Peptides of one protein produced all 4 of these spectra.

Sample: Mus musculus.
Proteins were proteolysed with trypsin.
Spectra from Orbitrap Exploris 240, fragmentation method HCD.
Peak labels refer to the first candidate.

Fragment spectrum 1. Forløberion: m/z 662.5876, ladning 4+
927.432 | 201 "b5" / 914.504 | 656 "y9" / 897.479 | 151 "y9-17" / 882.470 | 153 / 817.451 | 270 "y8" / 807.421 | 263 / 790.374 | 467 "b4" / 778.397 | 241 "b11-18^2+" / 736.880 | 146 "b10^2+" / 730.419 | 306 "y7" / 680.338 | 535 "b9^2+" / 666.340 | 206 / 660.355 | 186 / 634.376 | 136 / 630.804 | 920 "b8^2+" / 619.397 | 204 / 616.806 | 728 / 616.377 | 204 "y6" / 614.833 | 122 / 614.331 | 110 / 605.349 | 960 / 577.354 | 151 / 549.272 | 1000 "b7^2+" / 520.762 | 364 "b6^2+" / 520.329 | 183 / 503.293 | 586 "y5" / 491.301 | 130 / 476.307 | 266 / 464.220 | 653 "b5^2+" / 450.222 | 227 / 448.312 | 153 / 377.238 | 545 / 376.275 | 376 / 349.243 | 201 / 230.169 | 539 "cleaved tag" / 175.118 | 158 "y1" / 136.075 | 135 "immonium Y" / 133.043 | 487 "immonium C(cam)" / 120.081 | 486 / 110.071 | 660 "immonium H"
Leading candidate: [TMT6plex]-MWNEHLGYVLTC[Carbamidomethyl]PSNLGTGLR - 0.99

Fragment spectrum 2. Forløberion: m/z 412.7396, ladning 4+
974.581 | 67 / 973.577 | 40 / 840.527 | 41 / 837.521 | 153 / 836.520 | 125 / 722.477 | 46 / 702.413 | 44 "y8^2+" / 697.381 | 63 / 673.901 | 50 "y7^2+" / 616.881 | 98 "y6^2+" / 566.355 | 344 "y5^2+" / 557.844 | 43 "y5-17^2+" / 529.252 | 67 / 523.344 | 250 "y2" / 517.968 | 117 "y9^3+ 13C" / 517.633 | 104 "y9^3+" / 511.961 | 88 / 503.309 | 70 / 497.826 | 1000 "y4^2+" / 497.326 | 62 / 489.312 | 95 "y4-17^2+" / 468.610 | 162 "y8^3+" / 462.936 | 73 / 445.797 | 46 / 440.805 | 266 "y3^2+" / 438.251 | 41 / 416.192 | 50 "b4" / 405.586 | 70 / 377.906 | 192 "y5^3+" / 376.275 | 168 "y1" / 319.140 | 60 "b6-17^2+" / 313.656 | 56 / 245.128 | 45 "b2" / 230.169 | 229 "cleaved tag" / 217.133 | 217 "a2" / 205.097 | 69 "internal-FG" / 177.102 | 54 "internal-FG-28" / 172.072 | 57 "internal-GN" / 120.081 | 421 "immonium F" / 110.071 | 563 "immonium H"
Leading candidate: PFGNTHNK[TMT6plex]FK[TMT6plex] - 0.99

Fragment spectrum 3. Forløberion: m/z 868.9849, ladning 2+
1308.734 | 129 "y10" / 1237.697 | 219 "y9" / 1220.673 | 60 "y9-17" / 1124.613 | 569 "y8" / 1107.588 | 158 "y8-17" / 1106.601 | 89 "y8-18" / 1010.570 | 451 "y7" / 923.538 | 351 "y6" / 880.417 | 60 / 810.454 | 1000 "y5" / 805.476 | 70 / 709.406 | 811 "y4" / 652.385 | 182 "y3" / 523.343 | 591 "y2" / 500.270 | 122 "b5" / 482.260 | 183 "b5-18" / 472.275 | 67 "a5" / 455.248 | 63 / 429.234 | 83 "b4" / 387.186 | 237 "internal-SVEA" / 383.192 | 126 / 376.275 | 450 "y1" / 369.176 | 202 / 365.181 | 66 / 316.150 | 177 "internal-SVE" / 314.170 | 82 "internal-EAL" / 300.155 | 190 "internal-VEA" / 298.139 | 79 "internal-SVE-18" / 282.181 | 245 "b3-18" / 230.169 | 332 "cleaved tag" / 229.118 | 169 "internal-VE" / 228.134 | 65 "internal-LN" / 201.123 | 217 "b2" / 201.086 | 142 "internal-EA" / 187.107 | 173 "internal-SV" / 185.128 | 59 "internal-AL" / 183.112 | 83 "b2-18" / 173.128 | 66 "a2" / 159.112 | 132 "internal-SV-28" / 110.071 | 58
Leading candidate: LSVEALNSLTGEFK[TMT6plex] - 0.99

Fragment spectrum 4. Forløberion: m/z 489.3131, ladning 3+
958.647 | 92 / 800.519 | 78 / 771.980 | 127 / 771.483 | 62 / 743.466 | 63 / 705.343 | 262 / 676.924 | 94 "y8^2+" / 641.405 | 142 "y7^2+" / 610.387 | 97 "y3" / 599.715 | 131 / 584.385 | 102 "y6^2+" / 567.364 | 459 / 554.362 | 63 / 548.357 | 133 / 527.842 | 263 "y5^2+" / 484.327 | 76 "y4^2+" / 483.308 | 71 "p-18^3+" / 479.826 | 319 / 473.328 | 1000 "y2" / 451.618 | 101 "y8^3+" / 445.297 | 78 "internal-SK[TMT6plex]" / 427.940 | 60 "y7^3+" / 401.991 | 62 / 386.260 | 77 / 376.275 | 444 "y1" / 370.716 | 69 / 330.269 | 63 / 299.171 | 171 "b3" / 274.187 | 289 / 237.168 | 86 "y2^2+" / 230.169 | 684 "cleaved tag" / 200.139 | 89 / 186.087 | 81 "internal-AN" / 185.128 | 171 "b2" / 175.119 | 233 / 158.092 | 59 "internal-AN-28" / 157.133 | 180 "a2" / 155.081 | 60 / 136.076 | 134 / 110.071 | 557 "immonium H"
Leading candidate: LANLSK[TMT6plex]HPK[TMT6plex] - 0.99

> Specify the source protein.
Creatine kinase M-type (Ckm, P07310).

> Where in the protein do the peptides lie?
PFGNTHNKFK (2-11), LSVEALNSLTGEFK (157-170), MWNEHLGYVLTCPSNLGTGLR (272-292), LANLSKHPK (299-307).

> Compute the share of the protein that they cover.
covered=54; length=381 residues; coverage=14%